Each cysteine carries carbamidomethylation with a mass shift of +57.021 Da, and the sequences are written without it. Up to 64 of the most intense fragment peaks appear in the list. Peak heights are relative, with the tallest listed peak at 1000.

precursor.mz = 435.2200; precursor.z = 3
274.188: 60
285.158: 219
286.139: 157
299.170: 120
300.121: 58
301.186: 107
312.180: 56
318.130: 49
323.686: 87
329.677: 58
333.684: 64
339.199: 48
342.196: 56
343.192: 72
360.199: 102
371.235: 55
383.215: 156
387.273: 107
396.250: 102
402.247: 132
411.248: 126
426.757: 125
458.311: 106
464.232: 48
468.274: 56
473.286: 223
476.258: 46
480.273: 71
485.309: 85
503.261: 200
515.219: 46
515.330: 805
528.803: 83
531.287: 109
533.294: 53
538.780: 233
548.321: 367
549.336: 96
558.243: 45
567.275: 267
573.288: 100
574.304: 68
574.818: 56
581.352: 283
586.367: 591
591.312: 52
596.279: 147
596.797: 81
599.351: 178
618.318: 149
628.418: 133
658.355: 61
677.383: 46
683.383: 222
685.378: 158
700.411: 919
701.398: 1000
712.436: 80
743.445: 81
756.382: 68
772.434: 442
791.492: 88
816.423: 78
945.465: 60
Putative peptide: GISTEMHPYLR
Probability correct: 90%
Formula: C57H90N16O17S | Calculated mass: 1302.6391 Da | Precursor mass error: -0.7 ppm | Cleavages seen: 5 of 10 | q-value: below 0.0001 | Neutral mass: 1302.638 Da | Order not shown by the fragments: G1-I2, S3-T4, P8-R11
Matched peaks: 343.192 (y5 2+), 464.232 (y7-H2O 2+), 531.287 (y4-NH3), 548.321 (y4), 567.275 (y9 2+), 685.378 (y5), 816.423 (y6), 945.465 (y7)

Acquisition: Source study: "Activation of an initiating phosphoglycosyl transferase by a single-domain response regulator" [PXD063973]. Organism(s): Myxococcus xanthus DK 1622. Recorded for this sample: strain: DK1622 background; material: cells. Proteolysis was carried out with trypsin. Spectra were recorded on Orbitrap Exploris 480 using HCD fragmentation.